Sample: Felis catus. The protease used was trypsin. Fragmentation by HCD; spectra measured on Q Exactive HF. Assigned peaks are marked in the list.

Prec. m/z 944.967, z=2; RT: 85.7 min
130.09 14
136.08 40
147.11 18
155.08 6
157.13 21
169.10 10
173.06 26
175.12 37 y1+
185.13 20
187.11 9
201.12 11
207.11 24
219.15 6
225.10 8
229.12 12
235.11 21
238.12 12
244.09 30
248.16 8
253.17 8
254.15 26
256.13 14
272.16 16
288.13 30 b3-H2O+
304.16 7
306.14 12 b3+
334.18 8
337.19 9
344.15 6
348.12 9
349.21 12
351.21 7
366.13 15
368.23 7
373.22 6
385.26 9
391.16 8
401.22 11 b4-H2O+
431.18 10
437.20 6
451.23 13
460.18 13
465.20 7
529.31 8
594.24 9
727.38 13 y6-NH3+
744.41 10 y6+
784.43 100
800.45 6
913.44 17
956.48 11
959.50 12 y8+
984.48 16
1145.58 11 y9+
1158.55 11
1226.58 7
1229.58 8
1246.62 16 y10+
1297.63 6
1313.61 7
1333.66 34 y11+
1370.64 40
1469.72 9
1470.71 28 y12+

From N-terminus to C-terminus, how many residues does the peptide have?
A total of 16 residues.

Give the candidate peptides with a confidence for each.
* GTFIHSTWTNPMEVLR: firm, 99%
Probably mixed in: AISFVGSNQAGEYIFER [z=2] - 185.13 [b2+]; 272.16 [b3+]; 304.16 [y2+]; 451.23 [y3+]; 913.44 [y7+]; 984.48 [y8+]; 1226.58 [y10+]; 1313.61 [y11+]; 1370.64 [y12+]